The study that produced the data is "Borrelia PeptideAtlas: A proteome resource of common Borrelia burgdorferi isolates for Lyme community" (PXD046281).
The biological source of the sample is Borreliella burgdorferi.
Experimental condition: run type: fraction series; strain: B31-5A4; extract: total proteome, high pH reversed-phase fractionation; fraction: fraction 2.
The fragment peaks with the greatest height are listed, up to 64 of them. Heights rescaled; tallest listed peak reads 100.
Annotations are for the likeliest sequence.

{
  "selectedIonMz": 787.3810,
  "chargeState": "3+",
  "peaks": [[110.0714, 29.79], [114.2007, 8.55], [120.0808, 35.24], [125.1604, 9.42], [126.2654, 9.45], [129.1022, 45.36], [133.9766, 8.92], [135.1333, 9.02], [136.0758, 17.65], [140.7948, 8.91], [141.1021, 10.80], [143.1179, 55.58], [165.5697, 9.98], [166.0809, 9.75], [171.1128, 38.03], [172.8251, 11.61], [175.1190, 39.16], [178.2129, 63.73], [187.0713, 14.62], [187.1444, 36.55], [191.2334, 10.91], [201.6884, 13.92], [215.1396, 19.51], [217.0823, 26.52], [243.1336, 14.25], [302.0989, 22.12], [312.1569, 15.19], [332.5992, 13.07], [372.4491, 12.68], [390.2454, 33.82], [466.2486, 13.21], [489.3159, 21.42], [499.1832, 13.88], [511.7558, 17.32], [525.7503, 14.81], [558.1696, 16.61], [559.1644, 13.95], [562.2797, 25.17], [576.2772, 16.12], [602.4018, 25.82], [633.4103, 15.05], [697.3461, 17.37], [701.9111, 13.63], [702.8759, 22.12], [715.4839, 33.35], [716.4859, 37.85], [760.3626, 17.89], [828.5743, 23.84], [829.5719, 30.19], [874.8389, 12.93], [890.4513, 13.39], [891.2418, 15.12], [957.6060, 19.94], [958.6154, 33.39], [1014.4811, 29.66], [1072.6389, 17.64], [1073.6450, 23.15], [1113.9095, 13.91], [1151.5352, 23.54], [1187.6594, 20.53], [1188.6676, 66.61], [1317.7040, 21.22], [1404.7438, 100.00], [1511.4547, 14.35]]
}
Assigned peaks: no assignments
Hits: none found
Precursor neutral mass: 2359.121 Da